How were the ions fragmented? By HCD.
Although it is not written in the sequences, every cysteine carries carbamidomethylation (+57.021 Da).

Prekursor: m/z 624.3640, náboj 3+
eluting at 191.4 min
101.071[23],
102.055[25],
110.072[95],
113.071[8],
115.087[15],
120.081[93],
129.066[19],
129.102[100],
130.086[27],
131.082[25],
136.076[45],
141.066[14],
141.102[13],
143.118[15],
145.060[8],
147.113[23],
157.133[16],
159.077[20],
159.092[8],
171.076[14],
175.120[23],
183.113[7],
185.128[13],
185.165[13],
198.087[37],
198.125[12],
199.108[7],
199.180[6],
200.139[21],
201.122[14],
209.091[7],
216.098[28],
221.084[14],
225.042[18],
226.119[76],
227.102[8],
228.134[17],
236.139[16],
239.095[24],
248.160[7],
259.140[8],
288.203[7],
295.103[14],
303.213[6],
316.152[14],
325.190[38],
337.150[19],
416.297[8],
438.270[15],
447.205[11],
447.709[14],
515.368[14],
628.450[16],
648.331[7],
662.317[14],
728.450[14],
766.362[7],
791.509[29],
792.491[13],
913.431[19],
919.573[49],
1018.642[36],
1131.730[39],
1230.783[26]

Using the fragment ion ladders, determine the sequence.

The precursor at m/z 624.3640, charge 3+, has a neutral mass of 1870.070 Da.

y series, C-terminal residue first, counted from water plus a proton (19.018):
y1 147.113: +128.095 = K
y2 303.213: +156.100 = R
y3 416.297: +113.084 = L/I
y4 515.368: +99.071 = V
y5 628.450: +113.082 = L/I
y6 791.509: +163.059 = Y
y7 919.573: +128.064 = Q
y8 1018.642: +99.069 = V
y9 1131.730: +113.088 = L/I
y10 1230.783: +99.053 = V
Delta (MH+ - last y): 640.29 = a gap that this step does not resolve

With a proton (1.007) as the starting point, the b ladder from the N-terminus reads:
b2 159.077: +158.070 = tentatively A + S, or G + T, order unknown
b3 216.098: +57.021 = G

The complement of y 1230.783 lies 425.20 from b 216.098: a gap that this step does not resolve

Result: {158.070}G{425.20}VLVQYLVLRK, incomplete where a mass is shown. Each L may be isoleucine.

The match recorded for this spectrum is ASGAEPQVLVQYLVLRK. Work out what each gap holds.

158.070 Da is AS, whose residues add up to 158.069.
425.20 Da is AEPQ, whose residues add up to 425.191.
Peptide mass: 1870.068 Da (calculated).

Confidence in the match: almost certain, 99%
Fragment annotation: {"imm Q": 101.071, "imm E": 102.055, "y1-H2O": 129.102, "y1-NH3": 130.086, "a2": 131.082, "imm Y": 136.076, "b2-H2O": 141.066, "y1": 147.113, "b2": 159.077, "b3-H2O": 198.087, "y3-NH3²⁺": 200.139, "b3": 216.098, "y2": 303.213, "internal PQV": 325.190, "y3": 416.297, "internal PQVL": 438.270, "y4": 515.368, "y5": 628.450, "y12²⁺": 728.450, "y6": 791.509, "y7": 919.573, "y8": 1018.642, "y9": 1131.730, "y10": 1230.783}